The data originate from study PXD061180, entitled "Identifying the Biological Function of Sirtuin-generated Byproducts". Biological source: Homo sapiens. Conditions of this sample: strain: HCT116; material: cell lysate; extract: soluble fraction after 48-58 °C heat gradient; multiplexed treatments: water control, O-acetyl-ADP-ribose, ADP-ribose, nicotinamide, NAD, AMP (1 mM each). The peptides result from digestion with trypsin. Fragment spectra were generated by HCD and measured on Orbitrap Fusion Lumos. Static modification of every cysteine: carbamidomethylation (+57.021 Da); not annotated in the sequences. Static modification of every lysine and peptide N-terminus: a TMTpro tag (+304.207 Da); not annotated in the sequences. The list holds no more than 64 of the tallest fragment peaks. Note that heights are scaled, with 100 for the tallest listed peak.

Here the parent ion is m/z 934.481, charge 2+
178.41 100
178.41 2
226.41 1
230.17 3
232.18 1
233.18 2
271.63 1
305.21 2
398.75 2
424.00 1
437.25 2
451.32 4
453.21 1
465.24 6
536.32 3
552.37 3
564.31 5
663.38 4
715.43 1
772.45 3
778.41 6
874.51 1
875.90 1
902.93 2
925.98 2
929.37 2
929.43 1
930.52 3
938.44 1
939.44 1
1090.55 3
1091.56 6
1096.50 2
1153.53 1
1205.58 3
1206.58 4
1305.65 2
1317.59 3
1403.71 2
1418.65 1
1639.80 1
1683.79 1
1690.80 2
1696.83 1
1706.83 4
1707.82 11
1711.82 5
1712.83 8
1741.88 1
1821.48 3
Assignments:
451.32	y1 +K
552.37	y2 +T
715.43	y3 +Y
772.45	y4 +G
437.25	y5(2+) +T
930.52	y6 +G
1090.55	y7 +C
1205.58	y8 +D
1403.71	y10 +VV
465.24	b1 +C
564.31	b2 +V
663.38	b3 +V
778.41	b4 +D
938.44	b5 +C
1096.50	b7 +GT
1153.53	b8 +G
536.32	a2
305.21	intact tag
939.44	b5 iso1
Assignment: CVVDCGTGYTK (prob. 0.99)
Mods: only the fixed ones
Elemental formula: C67[13C]14H132N16[15N]4O25S2
Calculated monoisotopic mass: 1866.9465 Da
Backbone bonds with an ion: 10 of 10
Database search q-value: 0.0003
Peptide ends: one end was not made by the enzyme